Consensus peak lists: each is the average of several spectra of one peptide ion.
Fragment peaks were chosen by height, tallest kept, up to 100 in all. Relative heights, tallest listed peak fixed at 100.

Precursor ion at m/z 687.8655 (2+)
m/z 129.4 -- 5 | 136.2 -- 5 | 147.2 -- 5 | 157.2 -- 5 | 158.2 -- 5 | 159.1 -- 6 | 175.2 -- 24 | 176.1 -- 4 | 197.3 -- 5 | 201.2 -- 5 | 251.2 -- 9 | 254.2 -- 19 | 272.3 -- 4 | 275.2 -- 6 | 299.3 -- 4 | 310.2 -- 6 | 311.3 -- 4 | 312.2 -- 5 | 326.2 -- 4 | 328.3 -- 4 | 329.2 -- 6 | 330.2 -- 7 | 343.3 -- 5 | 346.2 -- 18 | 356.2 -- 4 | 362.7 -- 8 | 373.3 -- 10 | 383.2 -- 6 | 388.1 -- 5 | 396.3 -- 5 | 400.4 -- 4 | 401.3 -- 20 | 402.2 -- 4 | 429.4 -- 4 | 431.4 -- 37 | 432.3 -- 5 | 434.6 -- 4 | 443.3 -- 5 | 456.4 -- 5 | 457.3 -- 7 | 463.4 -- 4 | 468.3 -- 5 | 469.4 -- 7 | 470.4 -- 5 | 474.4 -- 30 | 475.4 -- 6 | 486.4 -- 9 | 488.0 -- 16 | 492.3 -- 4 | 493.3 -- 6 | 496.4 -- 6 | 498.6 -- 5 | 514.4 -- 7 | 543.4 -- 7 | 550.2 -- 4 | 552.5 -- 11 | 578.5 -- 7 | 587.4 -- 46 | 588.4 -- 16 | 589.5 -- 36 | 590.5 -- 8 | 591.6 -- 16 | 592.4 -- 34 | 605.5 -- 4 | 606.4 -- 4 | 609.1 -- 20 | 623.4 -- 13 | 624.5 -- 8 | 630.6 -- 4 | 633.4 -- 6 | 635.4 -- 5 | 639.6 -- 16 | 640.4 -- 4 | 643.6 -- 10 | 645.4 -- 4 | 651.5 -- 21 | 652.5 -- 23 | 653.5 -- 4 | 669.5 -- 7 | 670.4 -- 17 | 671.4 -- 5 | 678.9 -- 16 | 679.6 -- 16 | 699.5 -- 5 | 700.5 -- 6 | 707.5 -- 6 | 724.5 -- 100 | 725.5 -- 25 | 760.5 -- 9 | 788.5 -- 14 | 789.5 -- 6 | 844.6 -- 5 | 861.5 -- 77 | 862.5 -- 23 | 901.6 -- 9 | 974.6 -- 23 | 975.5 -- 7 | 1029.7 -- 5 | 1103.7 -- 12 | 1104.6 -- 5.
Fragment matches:
y1-18	157.2
y1-17	158.2
b2	159.1
y1	175.2
b3-18	254.2
y3-18	328.3
y3-17	329.2
y3	346.2
a4	373.3
b4-18	383.2
b4	401.3
b4 M+1	402.2
y7^2+	431.4
y4-18	456.4
y4-17	457.3
y4	474.4
y4 M+1	475.4
a5	486.4
y8^2+	488.0
b5-18	496.4
b5	514.4
y9^2+	552.5
y5	587.4
y5 M+1	588.4
y10^2+	609.1
a6	623.4
b6-18	633.4
y11-18^2+	643.6
b6	651.5
y11^2+	652.5
parent-18^2+	678.9
y6-17	707.5
y6	724.5
y6 M+1	725.5
a7	760.5
b7	788.5
b7 M+1	789.5
y7-17	844.6
y7	861.5
y7 M+1	862.5
b8	901.6
y8	974.6
y8 M+1	975.5
b9	1029.7
y9	1103.7
y9 M+1	1104.6
Sequence: ASLELHHIQGNR
Confidence: 0.99
Theoretical neutral mass: 1373.7164 Da
Explained intensity: 66%
Cleavages seen: 10 of 11

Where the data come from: Taxonomy: Zea mays. Dissociation method: HCD. Low-resolution MS/MS; allow 0.5 m/z on fragment masses.